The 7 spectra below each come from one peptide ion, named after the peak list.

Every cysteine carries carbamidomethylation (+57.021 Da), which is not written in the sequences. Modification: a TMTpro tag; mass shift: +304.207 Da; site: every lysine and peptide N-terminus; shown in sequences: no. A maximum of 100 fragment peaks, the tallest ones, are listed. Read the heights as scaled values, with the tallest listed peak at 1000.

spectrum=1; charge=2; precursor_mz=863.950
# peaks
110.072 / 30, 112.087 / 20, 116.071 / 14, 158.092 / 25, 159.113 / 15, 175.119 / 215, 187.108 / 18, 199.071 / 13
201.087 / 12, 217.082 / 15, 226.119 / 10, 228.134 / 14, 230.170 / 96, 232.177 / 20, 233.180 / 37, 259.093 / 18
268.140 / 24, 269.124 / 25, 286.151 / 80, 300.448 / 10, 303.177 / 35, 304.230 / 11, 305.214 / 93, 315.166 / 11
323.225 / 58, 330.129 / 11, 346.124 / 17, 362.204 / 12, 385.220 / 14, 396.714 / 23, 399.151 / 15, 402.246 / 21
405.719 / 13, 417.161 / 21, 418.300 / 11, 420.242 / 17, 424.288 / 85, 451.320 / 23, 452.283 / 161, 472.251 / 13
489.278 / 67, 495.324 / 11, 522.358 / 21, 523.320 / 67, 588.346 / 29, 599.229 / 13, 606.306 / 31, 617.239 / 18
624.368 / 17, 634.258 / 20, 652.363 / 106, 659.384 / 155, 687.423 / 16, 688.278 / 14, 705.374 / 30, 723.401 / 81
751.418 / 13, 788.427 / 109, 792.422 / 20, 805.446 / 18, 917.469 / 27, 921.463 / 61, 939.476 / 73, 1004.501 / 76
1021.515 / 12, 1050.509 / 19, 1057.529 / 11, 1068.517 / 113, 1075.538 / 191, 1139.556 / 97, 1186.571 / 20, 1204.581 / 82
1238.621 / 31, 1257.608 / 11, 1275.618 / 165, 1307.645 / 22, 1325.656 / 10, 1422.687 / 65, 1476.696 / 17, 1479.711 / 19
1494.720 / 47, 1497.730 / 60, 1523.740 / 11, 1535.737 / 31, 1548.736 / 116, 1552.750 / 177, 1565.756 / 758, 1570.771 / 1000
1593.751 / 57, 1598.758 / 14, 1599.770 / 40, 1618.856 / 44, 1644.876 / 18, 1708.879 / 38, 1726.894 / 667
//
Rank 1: FAEASEEAVSVQR, probability 99%
Modified residues: only the fixed ones | Monoisotopic mass: 1725.8858 Da | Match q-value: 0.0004
Peaks accounted for: imm(R-NH3) (112.087) | y1-NH3 (158.092) | y1 (175.119) | y2-NH3 (286.151) | y2 (303.177) | whole tag (305.214) | internal SVQ (315.166) | internal EEA (330.129) | internal SEE (346.124) | y3-NH3 (385.220) | y3 (402.246) | internal EASE (417.161) | a1 (424.288) | b1 (452.283) | y4-NH3 (472.251) | y4 (489.278) | a2 (495.324) | b2 (523.320) | y5 (588.346) | a3 (624.368) | b3 (652.363) | y6 (659.384) | b4 (723.401) | y7 (788.427) | b5-H2O (792.422) | y8 (917.469) | b6-H2O (921.463) | b6 (939.476) | y9 (1004.501) | b7-H2O (1050.509) | y10-H2O (1057.529) | b7 (1068.517) | y10 (1075.538) | b8 (1139.556) | y11-H2O (1186.571) | y11 (1204.581) | b9 (1238.621) | y12-H2O (1257.608) | y12 (1275.618) | b10-H2O (1307.645) | b10 (1325.656) | precursor (1726.894)

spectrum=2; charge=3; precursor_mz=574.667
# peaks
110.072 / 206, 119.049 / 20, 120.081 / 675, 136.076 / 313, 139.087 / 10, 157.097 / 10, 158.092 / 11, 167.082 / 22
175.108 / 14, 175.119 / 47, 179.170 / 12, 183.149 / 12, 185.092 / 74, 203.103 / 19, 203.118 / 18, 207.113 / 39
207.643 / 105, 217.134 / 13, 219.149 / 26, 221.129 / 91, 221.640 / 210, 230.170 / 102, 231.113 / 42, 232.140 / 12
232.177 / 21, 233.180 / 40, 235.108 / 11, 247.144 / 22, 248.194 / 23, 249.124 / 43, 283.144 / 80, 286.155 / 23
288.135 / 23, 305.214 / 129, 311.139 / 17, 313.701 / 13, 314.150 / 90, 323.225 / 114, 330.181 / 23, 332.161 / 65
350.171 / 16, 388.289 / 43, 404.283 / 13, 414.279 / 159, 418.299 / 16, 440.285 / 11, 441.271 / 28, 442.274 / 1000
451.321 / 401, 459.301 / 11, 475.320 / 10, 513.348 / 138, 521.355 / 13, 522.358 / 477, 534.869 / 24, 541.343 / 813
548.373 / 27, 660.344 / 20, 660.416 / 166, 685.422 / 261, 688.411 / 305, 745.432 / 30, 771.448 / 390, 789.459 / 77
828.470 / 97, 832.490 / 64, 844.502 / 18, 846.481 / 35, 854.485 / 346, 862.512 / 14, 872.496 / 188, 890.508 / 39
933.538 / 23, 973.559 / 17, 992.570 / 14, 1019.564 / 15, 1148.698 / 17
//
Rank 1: HVFTTFYAK, probability 99%
Modified residues: only the fixed ones | Monoisotopic mass: 1720.9798 Da | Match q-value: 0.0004
Peaks accounted for: imm(H) (110.072) | imm(F) (120.081) | imm(Y) (136.076) | internal TT-CO (175.108) | internal TT-H2O (185.092) | internal TT (203.103) | internal YA-CO (207.113) | internal VF-CO (219.149) | internal FT-CO (221.129) | b1²⁺ (221.640) | internal FT-H2O (231.113) | internal YA (235.108) | internal VF (247.144) | internal FT (249.124) | internal FY-CO (283.144) | whole tag (305.214) | internal FY (311.139) | internal FTT-H2O (332.161) | internal FTT (350.171) | a1 (414.279) | b1 (442.274) | y1 (451.321) | a2 (513.348) | y2 (522.358) | b2 (541.343) | a3 (660.416) | y3 (685.422) | b3 (688.411) | b4-H2O (771.448) | b4 (789.459) | y4 (832.490) | a5 (862.512) | b5-H2O (872.496) | b5 (890.508) | y5 (933.538) | b6-H2O (1019.564)

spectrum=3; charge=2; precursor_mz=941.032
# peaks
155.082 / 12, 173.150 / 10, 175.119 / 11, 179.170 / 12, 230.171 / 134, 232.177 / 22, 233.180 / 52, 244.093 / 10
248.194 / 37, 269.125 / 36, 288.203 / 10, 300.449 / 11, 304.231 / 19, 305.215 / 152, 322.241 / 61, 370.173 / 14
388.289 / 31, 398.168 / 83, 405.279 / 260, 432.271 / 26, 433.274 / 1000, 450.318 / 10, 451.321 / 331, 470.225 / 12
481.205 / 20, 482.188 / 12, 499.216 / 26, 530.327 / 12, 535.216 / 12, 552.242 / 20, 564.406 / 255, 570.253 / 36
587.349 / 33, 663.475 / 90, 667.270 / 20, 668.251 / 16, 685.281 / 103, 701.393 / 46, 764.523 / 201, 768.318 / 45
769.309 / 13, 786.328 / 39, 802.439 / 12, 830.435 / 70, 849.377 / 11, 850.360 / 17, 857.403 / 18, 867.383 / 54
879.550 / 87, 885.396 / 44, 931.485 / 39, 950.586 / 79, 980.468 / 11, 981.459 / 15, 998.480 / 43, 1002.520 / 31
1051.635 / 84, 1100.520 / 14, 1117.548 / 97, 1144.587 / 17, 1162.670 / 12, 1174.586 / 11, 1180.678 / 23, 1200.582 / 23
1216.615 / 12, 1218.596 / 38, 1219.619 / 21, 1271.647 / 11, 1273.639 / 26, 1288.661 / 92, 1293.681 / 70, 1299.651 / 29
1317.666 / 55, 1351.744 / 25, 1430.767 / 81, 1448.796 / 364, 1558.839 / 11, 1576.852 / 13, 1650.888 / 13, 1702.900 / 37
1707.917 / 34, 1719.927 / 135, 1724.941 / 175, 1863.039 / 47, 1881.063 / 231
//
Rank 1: QPGNETADTVLK, probability 99%
Modified residues: only the fixed ones | Monoisotopic mass: 1880.0500 Da | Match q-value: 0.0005
Peaks accounted for: internal PG (155.082) | internal NE (244.093) | internal PGN (269.125) | whole tag (305.215) | internal PGNE (398.168) | a1 (405.279) | b1 (433.274) | y1 (451.321) | internal PGNET (499.216) | b2 (530.327) | y2 (564.406) | internal PGNETA (570.253) | b3 (587.349) | y3 (663.475) | b4 (701.393) | y4 (764.523) | a5 (802.439) | b5 (830.435) | y5 (879.550) | b6 (931.485) | y6 (950.586) | b7 (1002.520) | y7 (1051.635) | b8-NH3 (1100.520) | b8 (1117.548) | y8-H2O (1162.670) | y8 (1180.678) | b9-H2O (1200.582) | b9 (1218.596) | b10-H2O (1299.651) | b10 (1317.666) | y10 (1351.744) | y11 (1448.796) | precursor (1881.063)

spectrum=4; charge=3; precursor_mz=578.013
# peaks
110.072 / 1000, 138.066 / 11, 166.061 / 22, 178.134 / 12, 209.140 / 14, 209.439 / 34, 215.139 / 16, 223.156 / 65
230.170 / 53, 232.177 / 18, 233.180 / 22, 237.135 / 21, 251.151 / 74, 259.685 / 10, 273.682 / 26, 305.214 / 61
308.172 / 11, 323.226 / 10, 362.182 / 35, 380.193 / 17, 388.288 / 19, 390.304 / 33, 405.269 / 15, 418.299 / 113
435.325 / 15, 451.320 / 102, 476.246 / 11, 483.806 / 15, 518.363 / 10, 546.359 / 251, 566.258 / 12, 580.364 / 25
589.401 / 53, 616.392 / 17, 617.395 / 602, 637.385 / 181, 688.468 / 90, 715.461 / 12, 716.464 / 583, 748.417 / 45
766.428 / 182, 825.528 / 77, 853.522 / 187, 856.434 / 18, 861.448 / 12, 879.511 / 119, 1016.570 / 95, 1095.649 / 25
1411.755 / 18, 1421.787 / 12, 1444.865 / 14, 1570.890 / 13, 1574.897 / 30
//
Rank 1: LQAVHLEGEK, probability 99%
Modified residues: only the fixed ones | Monoisotopic mass: 1731.0176 Da | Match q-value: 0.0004
Peaks accounted for: imm(H) (110.072) | internal VH-CO (209.140) | internal HL-CO (223.156) | internal VH (237.135) | internal HL (251.151) | whole tag (305.214) | internal AVH (308.172) | internal HLE-H2O (362.182) | internal HLE (380.193) | a1 (390.304) | b1 (418.299) | y1 (451.320) | b6²⁺ (483.806) | a2 (518.363) | b2 (546.359) | y2 (580.364) | a3 (589.401) | b3 (617.395) | y3 (637.385) | a4 (688.468) | b4 (716.464) | y4-H2O (748.417) | y4 (766.428) | a5 (825.528) | b5 (853.522) | y5 (879.511) | y6 (1016.570) | b7 (1095.649)

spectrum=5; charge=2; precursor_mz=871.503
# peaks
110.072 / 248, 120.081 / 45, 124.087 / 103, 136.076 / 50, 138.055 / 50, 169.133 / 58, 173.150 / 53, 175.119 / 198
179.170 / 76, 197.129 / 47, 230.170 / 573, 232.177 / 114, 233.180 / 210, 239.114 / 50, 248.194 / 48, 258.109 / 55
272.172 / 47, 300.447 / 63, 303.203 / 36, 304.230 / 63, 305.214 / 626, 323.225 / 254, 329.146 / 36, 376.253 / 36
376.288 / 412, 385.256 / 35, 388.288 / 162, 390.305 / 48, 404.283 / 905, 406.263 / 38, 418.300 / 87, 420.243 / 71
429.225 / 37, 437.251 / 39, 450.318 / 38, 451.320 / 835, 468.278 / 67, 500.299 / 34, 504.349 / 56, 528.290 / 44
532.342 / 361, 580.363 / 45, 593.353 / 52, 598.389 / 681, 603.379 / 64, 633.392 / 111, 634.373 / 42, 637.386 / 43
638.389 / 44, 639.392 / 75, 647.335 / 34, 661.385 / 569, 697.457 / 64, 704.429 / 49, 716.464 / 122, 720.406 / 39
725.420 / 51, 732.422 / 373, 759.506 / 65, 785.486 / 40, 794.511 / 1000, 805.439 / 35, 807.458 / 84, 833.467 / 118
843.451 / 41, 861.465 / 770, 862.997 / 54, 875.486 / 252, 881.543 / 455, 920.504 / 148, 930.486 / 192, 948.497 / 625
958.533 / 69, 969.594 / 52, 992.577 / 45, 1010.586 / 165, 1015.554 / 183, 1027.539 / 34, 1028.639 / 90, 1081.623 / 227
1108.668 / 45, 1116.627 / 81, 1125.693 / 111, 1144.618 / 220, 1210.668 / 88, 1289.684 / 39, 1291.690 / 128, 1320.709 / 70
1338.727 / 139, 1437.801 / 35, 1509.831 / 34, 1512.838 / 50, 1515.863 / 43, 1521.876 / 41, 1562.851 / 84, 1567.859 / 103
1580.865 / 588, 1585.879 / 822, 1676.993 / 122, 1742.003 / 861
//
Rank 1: VQEAESPVFK, probability 99%
Modified residues: only the fixed ones | Monoisotopic mass: 1740.9907 Da | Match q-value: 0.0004
Peaks accounted for: imm(F) (120.081) | internal PV-CO (169.133) | internal PV (197.129) | internal QE (258.109) | whole tag (305.214) | internal QEA (329.146) | a1 (376.288) | b1 (404.283) | y1 (451.320) | a2 (504.349) | b2 (532.342) | y2 (598.389) | a3 (633.392) | b3 (661.385) | y3 (697.457) | a4 (704.429) | b4 (732.422) | y4 (794.511) | a5 (833.467) | b5-H2O (843.451) | b5 (861.465) | precursor-NH3²⁺ (862.997) | y5 (881.543) | a6 (920.504) | b6-H2O (930.486) | b6 (948.497) | y6-H2O (992.577) | y6 (1010.586) | b7-H2O (1027.539) | y7 (1081.623) | a8 (1116.627) | b8 (1144.618) | y8 (1210.668) | b9 (1291.690) | y9-H2O (1320.709) | y9 (1338.727) | precursor (1742.003)

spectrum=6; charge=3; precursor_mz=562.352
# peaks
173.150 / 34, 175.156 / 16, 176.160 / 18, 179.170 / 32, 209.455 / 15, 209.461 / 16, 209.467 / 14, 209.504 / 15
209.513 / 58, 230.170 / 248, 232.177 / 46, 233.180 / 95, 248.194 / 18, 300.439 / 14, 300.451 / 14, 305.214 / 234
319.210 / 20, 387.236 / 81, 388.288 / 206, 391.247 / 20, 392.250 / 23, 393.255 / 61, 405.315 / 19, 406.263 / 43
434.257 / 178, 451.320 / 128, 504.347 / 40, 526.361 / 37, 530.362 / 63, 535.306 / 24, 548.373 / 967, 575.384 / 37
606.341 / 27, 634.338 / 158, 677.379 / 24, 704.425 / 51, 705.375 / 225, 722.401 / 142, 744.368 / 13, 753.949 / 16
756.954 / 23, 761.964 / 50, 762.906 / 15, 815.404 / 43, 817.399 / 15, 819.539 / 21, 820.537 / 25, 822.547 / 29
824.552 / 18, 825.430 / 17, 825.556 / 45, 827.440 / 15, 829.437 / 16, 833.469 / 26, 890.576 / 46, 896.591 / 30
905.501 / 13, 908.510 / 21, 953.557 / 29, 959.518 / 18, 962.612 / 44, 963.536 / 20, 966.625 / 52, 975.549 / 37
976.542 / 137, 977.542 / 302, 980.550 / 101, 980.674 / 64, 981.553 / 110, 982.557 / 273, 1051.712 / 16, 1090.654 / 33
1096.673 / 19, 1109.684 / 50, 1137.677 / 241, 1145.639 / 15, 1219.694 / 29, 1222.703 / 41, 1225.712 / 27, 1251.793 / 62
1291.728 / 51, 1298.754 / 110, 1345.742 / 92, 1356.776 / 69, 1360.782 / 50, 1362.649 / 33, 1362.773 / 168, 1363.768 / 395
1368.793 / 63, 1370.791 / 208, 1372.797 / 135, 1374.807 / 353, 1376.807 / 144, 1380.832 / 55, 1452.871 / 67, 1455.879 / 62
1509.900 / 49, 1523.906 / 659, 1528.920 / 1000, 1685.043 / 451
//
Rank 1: EEAAKPK, probability 98%
Modified residues: only the fixed ones | Monoisotopic mass: 1684.0341 Da | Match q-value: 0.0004
Peaks accounted for: whole tag (305.214) | a1 (406.263) | b1 (434.257) | y1 (451.320) | y4²⁺ (526.361) | y2-H2O (530.362) | a2 (535.306) | y2 (548.373) | internal AAK (575.384) | a3 (606.341) | b3 (634.338) | a4 (677.379) | internal EAAK (704.425) | b4 (705.375) | y3 (980.674) | y4 (1051.712) | a5 (1109.684) | b5 (1137.677) | y6 (1251.793) | precursor (1685.043)

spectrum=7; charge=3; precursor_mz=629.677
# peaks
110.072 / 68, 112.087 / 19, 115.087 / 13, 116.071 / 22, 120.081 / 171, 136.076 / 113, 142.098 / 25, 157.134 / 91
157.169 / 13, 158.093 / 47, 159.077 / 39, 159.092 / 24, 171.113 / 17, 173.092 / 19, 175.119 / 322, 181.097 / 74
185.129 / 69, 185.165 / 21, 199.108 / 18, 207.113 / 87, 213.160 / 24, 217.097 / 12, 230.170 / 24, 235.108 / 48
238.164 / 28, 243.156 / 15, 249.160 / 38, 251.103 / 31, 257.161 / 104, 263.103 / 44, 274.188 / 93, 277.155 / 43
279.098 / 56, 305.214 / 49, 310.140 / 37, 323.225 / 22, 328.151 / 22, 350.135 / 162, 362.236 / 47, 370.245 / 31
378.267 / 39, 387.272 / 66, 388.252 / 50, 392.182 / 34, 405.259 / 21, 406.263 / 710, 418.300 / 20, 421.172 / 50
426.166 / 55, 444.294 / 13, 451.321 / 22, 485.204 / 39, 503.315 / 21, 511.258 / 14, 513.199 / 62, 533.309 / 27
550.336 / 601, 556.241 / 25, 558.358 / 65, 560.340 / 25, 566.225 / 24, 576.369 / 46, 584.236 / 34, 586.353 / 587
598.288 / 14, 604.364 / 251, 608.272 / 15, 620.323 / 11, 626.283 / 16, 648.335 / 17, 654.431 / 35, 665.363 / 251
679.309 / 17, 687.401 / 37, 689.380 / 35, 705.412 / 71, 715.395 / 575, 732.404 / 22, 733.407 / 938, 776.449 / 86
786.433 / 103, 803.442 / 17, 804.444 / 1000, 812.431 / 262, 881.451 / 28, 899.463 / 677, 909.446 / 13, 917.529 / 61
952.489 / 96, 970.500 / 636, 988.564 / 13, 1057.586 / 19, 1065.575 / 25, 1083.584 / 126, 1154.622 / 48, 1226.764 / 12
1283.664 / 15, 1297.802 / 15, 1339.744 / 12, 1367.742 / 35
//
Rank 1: TPTEALASFDYIVR, probability 99%
Modified residues: only the fixed ones | Monoisotopic mass: 1886.0110 Da | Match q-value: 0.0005
Peaks accounted for: imm(R-NH3) (112.087) | imm(F) (120.081) | imm(Y) (136.076) | internal AL-CO (157.134) | y1-NH3 (158.093) | internal AS (159.077) | internal PT-CO (171.113) | y1 (175.119) | internal PT-H2O (181.097) | internal AL (185.129) | internal IV-CO (185.165) | internal PT (199.108) | internal SF-CO (207.113) | internal IV (213.160) | internal SF-H2O (217.097) | internal SF (235.108) | internal YI-CO (249.160) | internal DY-CO (251.103) | y2-NH3 (257.161) | internal FD (263.103) | y2 (274.188) | internal YI (277.155) | internal DY (279.098) | whole tag (305.214) | internal PTE-H2O (310.140) | internal PTE (328.151) | internal SFD (350.135) | y3-NH3 (370.245) | a1 (378.267) | y3 (387.272) | internal DYI (392.182) | b1 (406.263) | internal ASFD (421.172) | internal FDY (426.166) | b2 (503.315) | internal SFDY (513.199) | y4-NH3 (533.309) | y4 (550.336) | a3 (576.369) | b3-H2O (586.353) | b3 (604.364) | y5-NH3 (648.335) | y5 (665.363) | a4 (705.412) | b4-H2O (715.395) | b4 (733.407) | a5 (776.449) | b5-H2O (786.433) | b5 (804.444) | y6 (812.431) | y7-H2O (881.451) | y7 (899.463) | b6 (917.529) | y8-H2O (952.489) | y8 (970.500) | b7 (988.564) | b8-H2O (1057.586) | y9-H2O (1065.575) | y9 (1083.584) | y10 (1154.622) | y11 (1283.664)

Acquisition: In terms of species, the sample is from Homo sapiens. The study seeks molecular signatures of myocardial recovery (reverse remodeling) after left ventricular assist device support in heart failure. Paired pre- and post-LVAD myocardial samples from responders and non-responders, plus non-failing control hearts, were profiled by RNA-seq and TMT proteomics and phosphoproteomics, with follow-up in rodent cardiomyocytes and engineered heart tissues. For digestion, trypsin was used. Mass spectrometer used: Q Exactive HF-X. These are deconvoluted peaks, so an ion of higher charge, the precursor included, can appear at its 1+ m/z.